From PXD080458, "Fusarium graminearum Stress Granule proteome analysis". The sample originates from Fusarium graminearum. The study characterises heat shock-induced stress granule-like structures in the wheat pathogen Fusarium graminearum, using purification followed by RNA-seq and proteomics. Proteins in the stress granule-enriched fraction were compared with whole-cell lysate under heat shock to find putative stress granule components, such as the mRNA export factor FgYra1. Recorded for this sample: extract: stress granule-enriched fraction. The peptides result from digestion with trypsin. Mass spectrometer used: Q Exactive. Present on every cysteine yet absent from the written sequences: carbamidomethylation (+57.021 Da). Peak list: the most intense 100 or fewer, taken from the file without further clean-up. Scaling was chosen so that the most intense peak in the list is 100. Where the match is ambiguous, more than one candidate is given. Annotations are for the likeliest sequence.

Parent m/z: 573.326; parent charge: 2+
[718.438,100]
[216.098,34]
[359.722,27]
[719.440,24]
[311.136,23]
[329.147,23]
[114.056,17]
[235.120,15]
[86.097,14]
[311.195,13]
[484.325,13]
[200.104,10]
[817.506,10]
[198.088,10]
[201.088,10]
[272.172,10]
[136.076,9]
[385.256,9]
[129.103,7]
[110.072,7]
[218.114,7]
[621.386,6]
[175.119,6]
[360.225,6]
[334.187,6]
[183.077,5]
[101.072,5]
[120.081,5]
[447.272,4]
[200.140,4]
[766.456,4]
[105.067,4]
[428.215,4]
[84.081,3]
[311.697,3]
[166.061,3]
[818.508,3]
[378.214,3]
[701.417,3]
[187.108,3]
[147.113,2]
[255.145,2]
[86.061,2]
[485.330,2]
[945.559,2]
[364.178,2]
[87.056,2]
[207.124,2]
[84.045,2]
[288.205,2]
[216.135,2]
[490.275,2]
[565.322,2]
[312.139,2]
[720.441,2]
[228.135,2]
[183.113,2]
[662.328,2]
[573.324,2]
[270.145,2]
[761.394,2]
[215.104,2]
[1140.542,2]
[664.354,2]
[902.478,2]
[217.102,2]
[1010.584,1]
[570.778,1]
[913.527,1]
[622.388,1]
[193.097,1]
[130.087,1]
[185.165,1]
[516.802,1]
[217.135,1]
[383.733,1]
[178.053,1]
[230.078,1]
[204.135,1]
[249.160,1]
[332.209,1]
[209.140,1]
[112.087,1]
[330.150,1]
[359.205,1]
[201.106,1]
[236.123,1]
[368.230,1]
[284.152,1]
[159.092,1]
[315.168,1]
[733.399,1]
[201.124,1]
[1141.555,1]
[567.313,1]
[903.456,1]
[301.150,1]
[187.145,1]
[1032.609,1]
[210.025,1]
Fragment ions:
immonium Q-NH3 84.045
a1 86.061
immonium L/I 86.097
immonium Q 101.072
immonium H 110.072
immonium R-NH3 112.087
b1 114.056
y1 175.119
b2-H2O 183.077
int. SQ-H2O 198.088
int. QV-CO 200.140
b2 201.088
int. PH-CO 207.124
int. SQ 216.098
int. SQ 13C 217.102
int. QV 228.135
int. PH 235.120
int. PH 13C 236.123
y2-NH3 255.145
y2 272.172
a3 301.150
b3-H2O 311.136
y5^2+ 311.195
y5^2+ 13C 311.697
b3-H2O 13C 312.139
int. SQV 315.168
b3 329.147
b3 13C 330.150
int. VPH 334.187
y6^2+ 359.722
y6^2+ 13C 360.225
y3-NH3 368.230
y3 385.256
b4 428.215
int. PHVL 447.272
y4 484.325
y4 13C 485.330
y9^2+ 516.802
precursor^2+ 573.324
y5 621.386
y5 13C 622.388
b6 662.328
y6-NH3 701.417
y6 718.438
y6 13C 719.440
y6 13C2 720.441
a7 733.399
b7 761.394
y7 817.506
y7 13C 818.508
y8 945.559
Candidate sequences:
* [Acetyl]-ASQVPHVLPR (secure)
Elemental formula: C51H84N16O14
Calculated monoisotopic mass: 1144.6353 Da
Explained intensity: 80%
Bond coverage: 9 of 9
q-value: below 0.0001
Measured neutral mass: 1144.637 Da